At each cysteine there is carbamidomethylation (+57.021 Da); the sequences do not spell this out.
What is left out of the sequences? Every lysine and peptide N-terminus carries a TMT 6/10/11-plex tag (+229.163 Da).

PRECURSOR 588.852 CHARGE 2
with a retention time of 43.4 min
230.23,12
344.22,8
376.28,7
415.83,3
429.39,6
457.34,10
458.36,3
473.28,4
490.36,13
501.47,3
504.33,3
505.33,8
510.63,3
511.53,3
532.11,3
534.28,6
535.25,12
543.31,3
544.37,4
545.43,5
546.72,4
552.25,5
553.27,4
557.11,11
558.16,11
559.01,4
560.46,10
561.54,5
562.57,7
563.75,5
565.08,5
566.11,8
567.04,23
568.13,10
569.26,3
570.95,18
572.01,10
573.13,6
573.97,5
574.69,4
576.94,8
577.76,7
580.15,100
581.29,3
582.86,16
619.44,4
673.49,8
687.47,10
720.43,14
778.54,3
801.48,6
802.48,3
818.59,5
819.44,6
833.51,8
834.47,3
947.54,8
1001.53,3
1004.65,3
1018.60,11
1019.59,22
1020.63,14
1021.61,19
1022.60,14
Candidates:
1. GGESAGLK - very low, 35%
2. NELGASK - very low, 20%
Annotation (best match):
580.15,p-H2O^2
560.46,b4
687.47,y5-NH3
833.51,y6
344.22,b2
376.28,y1
801.48,b7
561.54,b4+i
473.28,b3
834.47,y6+i
802.48,b7+i

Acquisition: Species of origin: Homo sapiens. The digestion used trypsin. Mass spectrometer: Orbitrap Fusion Lumos. Fragmentation method: CID. Fragment tolerance: 0.5 m/z.